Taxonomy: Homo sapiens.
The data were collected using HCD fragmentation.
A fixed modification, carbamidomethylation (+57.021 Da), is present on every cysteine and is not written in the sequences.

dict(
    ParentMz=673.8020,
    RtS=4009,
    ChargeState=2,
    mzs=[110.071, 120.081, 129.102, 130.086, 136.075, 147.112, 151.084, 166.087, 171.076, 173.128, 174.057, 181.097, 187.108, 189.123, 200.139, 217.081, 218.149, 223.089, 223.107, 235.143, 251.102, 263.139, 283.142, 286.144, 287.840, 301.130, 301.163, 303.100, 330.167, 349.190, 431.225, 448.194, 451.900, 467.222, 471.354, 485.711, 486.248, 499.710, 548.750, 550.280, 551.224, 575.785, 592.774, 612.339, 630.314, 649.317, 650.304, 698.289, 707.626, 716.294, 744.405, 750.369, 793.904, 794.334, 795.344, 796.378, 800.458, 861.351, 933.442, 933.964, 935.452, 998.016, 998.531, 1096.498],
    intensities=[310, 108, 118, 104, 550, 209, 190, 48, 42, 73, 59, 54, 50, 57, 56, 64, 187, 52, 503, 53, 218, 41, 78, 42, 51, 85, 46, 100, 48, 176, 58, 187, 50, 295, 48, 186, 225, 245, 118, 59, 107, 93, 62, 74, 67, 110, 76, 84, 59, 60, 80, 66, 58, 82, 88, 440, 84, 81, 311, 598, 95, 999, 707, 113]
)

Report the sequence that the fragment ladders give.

Taking the precursor at m/z 673.8020 with its charge of 2+, we get a neutral mass of 1345.589 Da.

Reading from the C-terminal end, the y series starts at water plus a proton (19.018):
y1 147.112: +128.094 = K
y2 218.149: +71.037 = A
y3 349.190: +131.041 = M
y4 486.248: +137.058 = H
y6 796.378: +310.130 = a gap that fits F + Y (order open)
y7 933.442: +137.064 = H
y8 1096.498: +163.056 = Y
Difference between MH+ and the last y ion: 250.10 = a gap that fits S + Y (order open)

b series | from N-terminus | start H+ (1.007):
b2 251.102: +250.095 = a gap that fits S + Y (order open)
b4 551.224: +300.122 = a gap that fits H + Y, or N + W (order open)
b5 698.289: +147.065 = F
b6 861.351: +163.062 = Y

Putting the steps together: [250.095]YHFYHMAK. This is not a full sequence.

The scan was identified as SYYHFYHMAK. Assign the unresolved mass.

Gap 250.095 -> SY (250.095)
Whole peptide: calculated 1345.591 Da, measured 1345.589.

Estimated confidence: 99%
What each peak is: 110.071 H immonium; 120.081 F immonium; 129.102 y1-H2O; 130.086 y1-NH3; 136.075 Y immonium; 147.112 y1; 200.139 y2-H2O; 218.149 y2; 223.107 a2; 251.102 b2; 301.130 YH internal; 349.190 y3; 448.194 YHF internal; 467.222 y7++; 486.248 y4; 499.710 b7++; 548.750 y8++; 551.224 b4; 698.289 b5; 796.378 y6; 861.351 b6; 933.442 y7; 1096.498 y8